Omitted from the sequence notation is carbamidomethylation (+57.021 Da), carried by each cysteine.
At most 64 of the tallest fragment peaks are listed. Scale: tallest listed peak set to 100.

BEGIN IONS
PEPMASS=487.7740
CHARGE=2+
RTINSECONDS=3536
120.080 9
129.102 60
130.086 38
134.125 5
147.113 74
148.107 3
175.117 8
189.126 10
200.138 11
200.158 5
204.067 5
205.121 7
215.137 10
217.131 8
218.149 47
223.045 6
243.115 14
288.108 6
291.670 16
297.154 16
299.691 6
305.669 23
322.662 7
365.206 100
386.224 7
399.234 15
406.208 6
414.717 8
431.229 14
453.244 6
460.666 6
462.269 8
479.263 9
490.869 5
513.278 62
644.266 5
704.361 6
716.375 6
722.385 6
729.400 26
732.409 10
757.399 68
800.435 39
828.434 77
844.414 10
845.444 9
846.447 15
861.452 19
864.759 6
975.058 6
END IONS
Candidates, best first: {"IERNPFAK": "secure, 99%"}
Matched intensity: 70% | Cleavages seen: 7 of 7
Annotated peaks:
y(1) 147.113
y(2) 218.149
y(4) 462.269
y(6) 732.409
y(7) 861.452
y(7)^2+ 431.229
b(3) 399.234
b(4) 513.278
b(5)^2+ 305.669
b(6) 757.399
b(7) 828.434
b(7)^2+ 414.717
y(1)-H2O 129.102
y(1)-NH3 130.086
y(2)-H2O 200.138
y(7)-NH3 844.414
b(5)-NH3^2+ 297.154
b(7)-NH3^2+ 406.208
a(2) 215.137
a(6) 729.400
a(7) 800.435
precursor-NH3^2+ 479.263
imm. F 120.080

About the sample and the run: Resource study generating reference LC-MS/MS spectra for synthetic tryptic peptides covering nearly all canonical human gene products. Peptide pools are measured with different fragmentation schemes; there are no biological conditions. Conditions of this sample: run type: standard. The method of fragmentation was HCD. The peptides are synthetic standards.